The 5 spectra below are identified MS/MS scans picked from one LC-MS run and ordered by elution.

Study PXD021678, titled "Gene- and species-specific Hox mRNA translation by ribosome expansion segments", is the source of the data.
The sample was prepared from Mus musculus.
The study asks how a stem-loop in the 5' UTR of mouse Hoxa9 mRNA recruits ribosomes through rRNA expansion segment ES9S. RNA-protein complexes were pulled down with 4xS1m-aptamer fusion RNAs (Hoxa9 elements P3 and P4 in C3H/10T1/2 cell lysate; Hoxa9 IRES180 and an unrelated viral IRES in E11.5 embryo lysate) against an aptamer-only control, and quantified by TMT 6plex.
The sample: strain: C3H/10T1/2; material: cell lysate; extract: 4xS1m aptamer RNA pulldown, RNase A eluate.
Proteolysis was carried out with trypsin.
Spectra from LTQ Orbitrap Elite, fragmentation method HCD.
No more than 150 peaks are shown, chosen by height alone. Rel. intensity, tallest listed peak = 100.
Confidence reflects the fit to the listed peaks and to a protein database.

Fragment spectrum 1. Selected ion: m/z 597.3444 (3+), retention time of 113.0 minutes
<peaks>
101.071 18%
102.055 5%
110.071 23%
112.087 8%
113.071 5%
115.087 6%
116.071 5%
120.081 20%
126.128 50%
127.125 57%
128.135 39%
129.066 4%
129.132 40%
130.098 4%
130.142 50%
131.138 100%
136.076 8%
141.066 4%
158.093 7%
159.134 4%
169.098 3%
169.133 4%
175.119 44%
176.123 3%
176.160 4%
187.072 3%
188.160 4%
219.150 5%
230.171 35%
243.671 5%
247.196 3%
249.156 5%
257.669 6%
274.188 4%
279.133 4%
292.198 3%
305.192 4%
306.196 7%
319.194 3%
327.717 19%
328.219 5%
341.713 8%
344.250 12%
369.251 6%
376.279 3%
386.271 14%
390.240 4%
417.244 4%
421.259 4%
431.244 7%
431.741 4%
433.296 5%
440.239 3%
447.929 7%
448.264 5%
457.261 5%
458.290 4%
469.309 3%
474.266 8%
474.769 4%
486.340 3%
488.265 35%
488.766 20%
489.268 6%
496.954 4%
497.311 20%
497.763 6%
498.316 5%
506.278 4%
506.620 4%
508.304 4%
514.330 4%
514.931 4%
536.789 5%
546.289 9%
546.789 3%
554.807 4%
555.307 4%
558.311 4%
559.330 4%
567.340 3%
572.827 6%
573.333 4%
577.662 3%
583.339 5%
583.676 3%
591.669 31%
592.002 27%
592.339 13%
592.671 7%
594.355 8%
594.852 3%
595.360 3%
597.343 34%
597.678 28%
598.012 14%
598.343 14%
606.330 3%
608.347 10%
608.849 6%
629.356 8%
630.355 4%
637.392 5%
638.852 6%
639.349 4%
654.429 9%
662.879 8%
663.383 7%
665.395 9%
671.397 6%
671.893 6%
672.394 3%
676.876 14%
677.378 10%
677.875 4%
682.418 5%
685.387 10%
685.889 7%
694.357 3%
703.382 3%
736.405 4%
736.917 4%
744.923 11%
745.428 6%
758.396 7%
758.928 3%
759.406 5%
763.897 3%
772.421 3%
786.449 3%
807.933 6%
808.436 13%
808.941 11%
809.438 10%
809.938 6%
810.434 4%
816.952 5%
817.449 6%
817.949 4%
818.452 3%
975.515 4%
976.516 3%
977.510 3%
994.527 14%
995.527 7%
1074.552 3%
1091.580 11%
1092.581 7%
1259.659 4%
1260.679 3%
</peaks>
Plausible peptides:
  [TMT6plex]-RQPAPPREAHFVR, 0.99
Modifications: a TMT 6/10/11-plex tag on the N-terminus; Molecular formula: C77[13C]4H129N26[15N]O19; Share of listed intensity explained: 68%; Backbone bonds with an ion: 11 of 12; Organism: Mus musculus
Peak assignments:
131.14: reporter
127.13: reporter
130.14: reporter
126.13: reporter
175.12: y1
129.13: reporter
128.14: reporter
230.17: tag ion
597.34: precursor^3
591.67: precursor-NH3^3
597.68: precursor^3 isotope
592.00: precursor-NH3^3 isotope
110.07: immonium H
120.08: immonium F
497.31: b2-NH3
101.07: immonium Q
994.53: y8-NH3
598.01: precursor^3 2nd isotope
598.34: precursor^3 3rd isotope
676.88: b10-NH3^2
386.27: b1
592.34: precursor-NH3^3 2nd isotope
1091.58: y9-NH3
677.38: b10-NH3^2 isotope
608.35: b9-NH3^2
685.39: b10^2
665.40: b4-NH3
654.43: a4
546.29: y9-NH3^2
112.09: immonium R-NH3
594.36: b3-NH3
341.71: b4^2
629.36: y5
995.53: y8-NH3 isotope
758.40: y6
592.67: precursor-NH3^3 3rd isotope
685.89: b10^2 isotope
306.20: b3^2
158.09: y1-NH3
1092.58: y9-NH3 isotope
257.67: b2^2
638.85: y11^2
608.85: b9-NH3^2 isotope
572.83: b8-NH3^2
497.76: y8-NH3^2
102.06: immonium E
682.42: b4
498.32: b2-NH3 isotope
249.16: b2-NH3^2
639.35: y11^2 isotope
630.36: y5 isotope
573.33: b8-NH3^2 isotope
421.26: y3
390.24: b5^2
558.31: y4
554.81: y9^2
1259.66: y11-NH3
677.88: b10-NH3^2 2nd isotope
514.33: b2
555.31: y9^2 isotope
508.30: b7-NH3^2
506.28: y8^2
274.19: y2
694.36: y12-NH3^2
169.10: int PA
546.79: y9-NH3^2 isotope
758.93: b11^2
595.36: b3-NH3 isotope
176.12: y1 isotope
486.34: a2

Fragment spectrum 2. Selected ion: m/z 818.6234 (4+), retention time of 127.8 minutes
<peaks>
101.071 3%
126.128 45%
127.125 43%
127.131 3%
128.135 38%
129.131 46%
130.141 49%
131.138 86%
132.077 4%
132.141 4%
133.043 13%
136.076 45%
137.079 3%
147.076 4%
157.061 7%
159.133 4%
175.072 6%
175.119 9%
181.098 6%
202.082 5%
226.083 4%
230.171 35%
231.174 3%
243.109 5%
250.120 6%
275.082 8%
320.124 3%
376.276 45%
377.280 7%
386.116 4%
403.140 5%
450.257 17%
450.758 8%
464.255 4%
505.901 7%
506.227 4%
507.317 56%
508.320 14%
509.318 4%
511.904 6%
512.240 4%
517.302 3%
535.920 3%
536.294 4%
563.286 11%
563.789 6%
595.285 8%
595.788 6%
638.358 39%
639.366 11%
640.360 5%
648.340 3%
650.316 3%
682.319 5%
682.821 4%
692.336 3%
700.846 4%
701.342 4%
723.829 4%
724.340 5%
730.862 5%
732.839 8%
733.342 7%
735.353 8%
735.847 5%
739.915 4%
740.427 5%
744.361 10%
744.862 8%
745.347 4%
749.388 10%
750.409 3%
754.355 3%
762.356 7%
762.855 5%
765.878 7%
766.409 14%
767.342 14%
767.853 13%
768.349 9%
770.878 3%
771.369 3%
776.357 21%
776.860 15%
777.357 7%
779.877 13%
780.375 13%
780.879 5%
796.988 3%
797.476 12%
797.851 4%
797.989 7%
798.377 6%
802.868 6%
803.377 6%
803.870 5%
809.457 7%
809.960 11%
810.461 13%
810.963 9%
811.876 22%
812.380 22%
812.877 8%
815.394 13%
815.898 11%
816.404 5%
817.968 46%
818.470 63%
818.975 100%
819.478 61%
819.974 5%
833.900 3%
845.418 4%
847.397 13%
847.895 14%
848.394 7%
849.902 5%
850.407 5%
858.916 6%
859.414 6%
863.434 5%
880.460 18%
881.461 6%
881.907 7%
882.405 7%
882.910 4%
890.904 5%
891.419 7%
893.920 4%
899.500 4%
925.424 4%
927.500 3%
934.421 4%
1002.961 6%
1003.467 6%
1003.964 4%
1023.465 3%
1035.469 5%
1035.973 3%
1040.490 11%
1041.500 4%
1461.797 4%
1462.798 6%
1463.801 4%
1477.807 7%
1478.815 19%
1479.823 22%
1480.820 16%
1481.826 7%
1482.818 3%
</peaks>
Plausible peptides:
  [TMT6plex]-FERQHM[Oxidation]DSSTSAASSSNYC[Carbamidomethyl]NQMMK[TMT6plex], 0.99
Modifications: a TMT 6/10/11-plex tag on the N-terminus, oxidation on M6, carbamidomethylation on C19 and a TMT 6/10/11-plex tag on K24; Molecular formula: C127[13C]8H213N37[15N]2O47S4; Share of listed intensity explained: 53%; Backbone bonds with an ion: 15 of 23; Organism: Bos taurus
Peak assignments:
131.14: reporter
507.32: y2
130.14: reporter
129.13: reporter
376.28: y1
136.08: immonium Y
126.13: reporter
127.13: reporter
638.36: y3
128.14: reporter
230.17: tag ion
812.38: b12^2 isotope
811.88: b12^2
776.36: b11^2
880.46: y5
776.86: b11^2 isotope
766.41: y4
847.90: b13^2 isotope
508.32: y2 isotope
133.04: immonium C(cam)
847.40: b13^2
639.37: y3 isotope
1040.49: y6
749.39: y4-NH3
812.88: b12^2 2nd isotope
275.08: int C[Carbamidomethyl]N
732.84: b10^2
595.29: b7^2
377.28: y1 isotope
882.41: b14-H2O^2 isotope
733.34: b10^2 isotope
848.39: b13^2 2nd isotope
157.06: int SS-H2O
777.36: b11^2 2nd isotope
881.91: b14-H2O^2
175.07: int SS
881.46: y5 isotope
802.87: b12-H2O^2
803.38: b12-H2O^2 isotope
595.79: b7^2 isotope
202.08: int SN
682.32: b9^2
890.90: b14^2
403.14: int C[Carbamidomethyl]NQ
243.11: int NQ
863.43: y5-NH3
723.83: b10-H2O^2
925.42: b15-H2O^2
1041.50: y6 isotope
682.82: b9^2 isotope
882.91: b14-H2O^2 2nd isotope
899.50: a5
132.14: reporter isotope
464.26: b5^2
147.08: int SS-CO
934.42: b15^2
137.08: immonium Y isotope
101.07: immonium Q
1023.47: y6-NH3
127.13: reporter
927.50: b5
231.17: tag ion isotope

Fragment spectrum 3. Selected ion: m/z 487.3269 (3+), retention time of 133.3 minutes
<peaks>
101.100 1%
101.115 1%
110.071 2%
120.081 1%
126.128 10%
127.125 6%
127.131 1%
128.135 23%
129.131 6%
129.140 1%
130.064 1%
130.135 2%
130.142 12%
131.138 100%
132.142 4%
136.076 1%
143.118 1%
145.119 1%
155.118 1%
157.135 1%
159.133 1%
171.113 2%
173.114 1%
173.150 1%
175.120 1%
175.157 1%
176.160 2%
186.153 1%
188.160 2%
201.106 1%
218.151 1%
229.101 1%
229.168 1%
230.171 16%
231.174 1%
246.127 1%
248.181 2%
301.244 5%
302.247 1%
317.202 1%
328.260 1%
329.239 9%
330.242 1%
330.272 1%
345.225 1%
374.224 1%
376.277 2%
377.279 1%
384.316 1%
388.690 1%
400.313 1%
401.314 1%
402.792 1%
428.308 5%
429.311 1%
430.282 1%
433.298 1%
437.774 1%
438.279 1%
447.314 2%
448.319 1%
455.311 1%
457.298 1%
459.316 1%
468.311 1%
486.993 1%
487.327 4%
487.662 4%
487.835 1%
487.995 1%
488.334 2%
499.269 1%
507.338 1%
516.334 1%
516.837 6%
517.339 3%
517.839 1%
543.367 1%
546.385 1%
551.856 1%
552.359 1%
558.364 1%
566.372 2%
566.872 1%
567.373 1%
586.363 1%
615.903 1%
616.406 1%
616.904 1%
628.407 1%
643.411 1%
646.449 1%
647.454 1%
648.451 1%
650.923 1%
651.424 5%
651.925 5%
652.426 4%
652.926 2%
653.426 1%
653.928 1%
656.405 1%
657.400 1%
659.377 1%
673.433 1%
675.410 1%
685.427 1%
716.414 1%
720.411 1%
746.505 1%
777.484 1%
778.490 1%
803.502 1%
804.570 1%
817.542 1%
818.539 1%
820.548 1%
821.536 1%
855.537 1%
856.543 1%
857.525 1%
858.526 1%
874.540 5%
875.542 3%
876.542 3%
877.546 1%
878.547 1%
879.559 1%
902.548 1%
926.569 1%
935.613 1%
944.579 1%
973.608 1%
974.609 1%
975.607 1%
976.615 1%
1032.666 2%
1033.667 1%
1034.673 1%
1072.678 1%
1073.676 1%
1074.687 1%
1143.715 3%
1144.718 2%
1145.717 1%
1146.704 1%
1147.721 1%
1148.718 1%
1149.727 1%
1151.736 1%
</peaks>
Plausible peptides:
  [TMT6plex]-VVPMK[TMT6plex]AK[TMT6plex], 0.99
Modifications: a TMT 6/10/11-plex tag on the N-terminus, a TMT 6/10/11-plex tag on K5 and a TMT 6/10/11-plex tag on K7; Molecular formula: C59[13C]12H125N12[15N]3O14S; Share of listed intensity explained: 74%; Backbone bonds with an ion: 6 of 6; Organism: Mus musculus
Peak assignments:
131.14: reporter
128.14: reporter
230.17: tag ion
130.14: reporter
126.13: reporter
329.24: b1
127.13: reporter
129.13: reporter
516.84: y5^2
428.31: b2
301.24: a1
487.33: precursor^3
132.14: reporter isotope
487.66: precursor^3 isotope
517.34: y5^2 isotope
447.31: y2
566.37: y6^2
376.28: y1
130.14: reporter
1032.67: y5
400.31: a2
429.31: b2 isotope
566.87: y6^2 isotope
330.24: b1 isotope
231.17: tag ion isotope
488.00: precursor^3 2nd isotope
517.84: y5^2 2nd isotope
129.14: reporter
1033.67: y5 isotope
586.36: int PMK[TMT6plex]
127.13: reporter
657.40: int PMK[TMT6plex]A
302.25: a1 isotope
567.37: y6^2 2nd isotope
656.41: b4
935.61: y4
507.34: b5^2
448.32: y2 isotope
468.31: y4^2
377.28: y1 isotope
402.79: y3^2
1034.67: y5 2nd isotope
401.31: a2 isotope
804.57: y3
685.43: int VPMK[TMT6plex]
628.41: a4

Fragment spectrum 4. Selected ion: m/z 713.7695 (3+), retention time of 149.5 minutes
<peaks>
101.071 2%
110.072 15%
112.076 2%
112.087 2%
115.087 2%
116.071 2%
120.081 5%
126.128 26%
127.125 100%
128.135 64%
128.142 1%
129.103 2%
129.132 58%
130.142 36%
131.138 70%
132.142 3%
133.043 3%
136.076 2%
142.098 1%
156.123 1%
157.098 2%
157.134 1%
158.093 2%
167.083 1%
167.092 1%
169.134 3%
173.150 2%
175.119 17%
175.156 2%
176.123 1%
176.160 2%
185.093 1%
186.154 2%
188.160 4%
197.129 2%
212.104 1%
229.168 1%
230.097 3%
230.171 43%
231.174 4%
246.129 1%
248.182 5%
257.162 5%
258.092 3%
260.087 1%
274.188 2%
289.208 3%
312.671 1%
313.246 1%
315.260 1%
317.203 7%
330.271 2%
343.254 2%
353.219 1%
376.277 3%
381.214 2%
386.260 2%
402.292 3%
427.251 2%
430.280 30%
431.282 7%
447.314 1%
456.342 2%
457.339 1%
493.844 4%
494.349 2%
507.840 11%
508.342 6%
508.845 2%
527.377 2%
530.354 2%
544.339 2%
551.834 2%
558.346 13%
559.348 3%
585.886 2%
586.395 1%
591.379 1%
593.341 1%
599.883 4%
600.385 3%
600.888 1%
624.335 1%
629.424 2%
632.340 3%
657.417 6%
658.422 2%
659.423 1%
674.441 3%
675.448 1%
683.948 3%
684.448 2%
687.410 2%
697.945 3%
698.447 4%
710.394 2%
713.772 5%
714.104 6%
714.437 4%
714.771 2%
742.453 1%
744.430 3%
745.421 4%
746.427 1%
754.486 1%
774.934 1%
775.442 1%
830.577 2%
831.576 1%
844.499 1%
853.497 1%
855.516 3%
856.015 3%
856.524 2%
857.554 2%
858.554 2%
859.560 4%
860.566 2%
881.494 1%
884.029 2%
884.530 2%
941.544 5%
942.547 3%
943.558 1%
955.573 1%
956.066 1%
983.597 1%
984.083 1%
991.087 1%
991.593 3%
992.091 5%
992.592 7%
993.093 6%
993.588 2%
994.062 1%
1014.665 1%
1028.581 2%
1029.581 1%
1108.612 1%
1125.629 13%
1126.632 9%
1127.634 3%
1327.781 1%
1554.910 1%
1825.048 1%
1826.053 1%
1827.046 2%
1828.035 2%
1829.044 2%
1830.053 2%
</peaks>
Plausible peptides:
  [TMT6plex]-SLQVK[TMT6plex]PSPVLSDGVVR, 0.99
Modifications: a TMT 6/10/11-plex tag on the N-terminus and a TMT 6/10/11-plex tag on K5; Molecular formula: C90[13C]8H169N23[15N]2O27; Share of listed intensity explained: 74%; Backbone bonds with an ion: 13 of 15; Organism: Mus musculus
Peak assignments:
127.13: reporter
131.14: reporter
128.14: reporter
129.13: reporter
230.17: tag ion
130.14: reporter
126.13: reporter
175.12: y1
558.35: b3
1125.63: y11
507.84: b5^2
1126.63: y11 isotope
317.20: b1
657.42: b4
714.10: precursor^3 isotope
508.34: b5^2 isotope
941.54: y9
257.16: y2-NH3
713.77: precursor^3
714.44: precursor^3 2nd isotope
745.42: y7
231.17: tag ion isotope
599.88: b7^2
698.45: b9^2 isotope
559.35: b3 isotope
697.95: b9^2
402.29: a2
1127.63: y11 2nd isotope
856.02: b12^2 isotope
132.14: reporter isotope
855.52: b12^2
289.21: a1
942.55: y9 isotope
600.39: b7^2 isotope
169.13: int PV-CO
632.34: y6
101.07: immonium Q
530.35: a3
1028.58: y10
158.09: y1-NH3
884.03: b13^2
129.10: int GV-CO
197.13: int PV
714.77: precursor^3 3rd isotope
884.53: b13^2 isotope
629.42: a4
658.42: b4 isotope
381.21: int PSPV
157.10: int GV
508.85: b5^2 2nd isotope
274.19: y2
112.09: immonium R-NH3
185.09: int PS
746.43: y7 isotope
600.89: b7^2 2nd isotope
754.49: b10^2
659.42: b4 2nd isotope
1029.58: y10 isotope
167.08: int PS-H2O
128.14: reporter
844.50: y8
943.56: y9 2nd isotope
1108.61: y11-NH3
176.12: y1 isotope
1014.67: b5
260.09: int SDG

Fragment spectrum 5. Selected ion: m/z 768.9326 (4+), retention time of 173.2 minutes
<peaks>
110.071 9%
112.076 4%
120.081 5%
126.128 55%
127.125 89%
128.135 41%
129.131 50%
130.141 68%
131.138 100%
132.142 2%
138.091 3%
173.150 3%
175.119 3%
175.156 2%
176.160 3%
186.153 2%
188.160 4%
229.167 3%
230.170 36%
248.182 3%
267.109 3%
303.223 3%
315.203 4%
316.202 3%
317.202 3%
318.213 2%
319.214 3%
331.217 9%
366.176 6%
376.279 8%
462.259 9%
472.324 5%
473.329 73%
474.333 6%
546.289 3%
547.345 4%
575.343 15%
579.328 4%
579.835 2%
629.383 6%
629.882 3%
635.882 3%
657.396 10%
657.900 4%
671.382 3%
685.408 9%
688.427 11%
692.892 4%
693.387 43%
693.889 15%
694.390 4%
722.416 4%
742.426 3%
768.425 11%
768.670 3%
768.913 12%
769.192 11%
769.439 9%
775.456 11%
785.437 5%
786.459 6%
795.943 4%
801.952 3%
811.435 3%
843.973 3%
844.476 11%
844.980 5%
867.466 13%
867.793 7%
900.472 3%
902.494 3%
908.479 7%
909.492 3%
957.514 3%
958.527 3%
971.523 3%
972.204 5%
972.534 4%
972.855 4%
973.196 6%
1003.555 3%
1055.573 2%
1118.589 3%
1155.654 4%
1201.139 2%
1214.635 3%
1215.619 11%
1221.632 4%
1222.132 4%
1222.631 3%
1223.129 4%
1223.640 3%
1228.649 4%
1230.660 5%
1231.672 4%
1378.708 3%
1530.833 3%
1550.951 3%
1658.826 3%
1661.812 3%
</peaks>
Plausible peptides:
  [TMT6plex]-TMIISPERLDPFADGGK[TMT6plex]TPDPK[TMT6plex], 0.99
Modifications: a TMT 6/10/11-plex tag on the N-terminus, a TMT 6/10/11-plex tag on K17 and a TMT 6/10/11-plex tag on K22; Molecular formula: C129[13C]12H229N30[15N]3O40S; Share of listed intensity explained: 73%; Backbone bonds with an ion: 14 of 21; Organism: Mus musculus
Peak assignments:
131.14: reporter
127.13: reporter
473.33: y2
130.14: reporter
126.13: reporter
129.13: reporter
693.39: b10^2
128.14: reporter
230.17: tag ion
693.89: b10^2 isotope
575.34: b3
867.47: b20^3
688.43: b4
775.46: b5
844.48: y12^2
462.26: b2
331.22: b1
685.41: y4
376.28: y1
867.79: b20^3 isotope
908.48: b14^2
629.38: y8^2
474.33: y2 isotope
786.46: y5
844.98: y12^2 isotope
120.08: immonium F
547.35: a3
579.33: b8^2
722.42: y10^2
694.39: b10^2 2nd isotope
795.94: y11^2
629.88: y8^2 isotope
303.22: a1
958.53: y14^2
132.14: reporter isotope